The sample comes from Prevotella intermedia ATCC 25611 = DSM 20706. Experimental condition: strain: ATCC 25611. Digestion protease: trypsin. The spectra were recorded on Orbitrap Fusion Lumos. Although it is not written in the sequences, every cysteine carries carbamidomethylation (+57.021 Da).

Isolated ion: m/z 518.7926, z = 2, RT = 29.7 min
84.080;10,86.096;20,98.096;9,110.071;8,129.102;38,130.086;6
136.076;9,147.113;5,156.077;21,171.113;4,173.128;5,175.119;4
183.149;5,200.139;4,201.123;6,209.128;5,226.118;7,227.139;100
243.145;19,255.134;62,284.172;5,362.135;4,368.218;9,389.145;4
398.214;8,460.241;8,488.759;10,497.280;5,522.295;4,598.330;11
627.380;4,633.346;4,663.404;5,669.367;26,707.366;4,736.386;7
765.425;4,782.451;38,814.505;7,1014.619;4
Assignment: [Delta:H(2)C(2)]-EVLATVNKH
Probability correct: 85%
Calculated monoisotopic mass: 1035.5713 Da; Share of listed intensity explained: 71%; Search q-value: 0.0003; Observed mass: 1035.571 Da
Explained peaks: 84.080 = imm K-NH3, 86.096 = imm L/I, 110.071 = imm H, 156.077 = y1, 173.128 = internal TV-CO, 201.123 = internal TV, 227.139 = a2, 243.145 = internal NK, 255.134 = b2, 284.172 = y2, 368.218 = b3, 398.214 = y3, 497.280 = y4, 522.295 = b5-H2O, 598.330 = y5, 669.367 = y6, 736.386 = b7-NH3, 765.425 = y7-NH3, 782.451 = y7